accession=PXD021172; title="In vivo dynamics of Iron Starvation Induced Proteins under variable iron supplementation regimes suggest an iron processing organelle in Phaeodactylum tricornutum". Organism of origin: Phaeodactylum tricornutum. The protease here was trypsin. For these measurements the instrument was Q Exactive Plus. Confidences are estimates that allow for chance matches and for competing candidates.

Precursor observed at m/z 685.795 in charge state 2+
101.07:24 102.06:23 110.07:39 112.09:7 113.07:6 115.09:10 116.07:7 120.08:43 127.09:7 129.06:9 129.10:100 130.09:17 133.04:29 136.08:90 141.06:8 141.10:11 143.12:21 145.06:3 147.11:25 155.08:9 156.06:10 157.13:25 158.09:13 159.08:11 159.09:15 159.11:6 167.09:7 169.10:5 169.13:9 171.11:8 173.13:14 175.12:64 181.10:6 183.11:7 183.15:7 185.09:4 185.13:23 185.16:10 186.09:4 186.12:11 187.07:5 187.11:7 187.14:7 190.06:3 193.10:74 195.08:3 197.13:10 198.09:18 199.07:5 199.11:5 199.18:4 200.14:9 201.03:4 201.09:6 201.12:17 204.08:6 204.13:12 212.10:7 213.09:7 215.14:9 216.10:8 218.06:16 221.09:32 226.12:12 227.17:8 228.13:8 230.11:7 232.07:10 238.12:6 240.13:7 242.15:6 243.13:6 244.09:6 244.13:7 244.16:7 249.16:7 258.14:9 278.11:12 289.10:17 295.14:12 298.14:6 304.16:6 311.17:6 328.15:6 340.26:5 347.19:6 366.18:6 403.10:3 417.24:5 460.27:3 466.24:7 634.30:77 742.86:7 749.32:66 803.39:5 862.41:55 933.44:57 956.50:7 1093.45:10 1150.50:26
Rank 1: GYGC(cam)ALDGC(cam)LER (almost certain)
PTMs: carbamidomethylation on C4 and carbamidomethylation on C9
Formula: C55H87N17O20S2
Matched intensity: 43%
Bond coverage: 9 of 11
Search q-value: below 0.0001
Protein: Uncharacterized protein (PTTT1_LOCUS22242, A0A8J9T2Z3)
Position in protein: 50-61
Precursor neutral mass: 1369.575 Da
Fragment ions: E immonium (102.06); R-NH3 immonium (112.09); C(cam) immonium (133.04); Y immonium (136.08); y1-NH3 (158.09); y1 (175.12); a2 (193.10); b2 (221.09); b3 (278.11); int GC(cam)A (289.10); y2 (304.16); y3 (417.24); y5 (634.30); y6 (749.32); y7 (862.41); y8 (933.44); y10 (1150.50)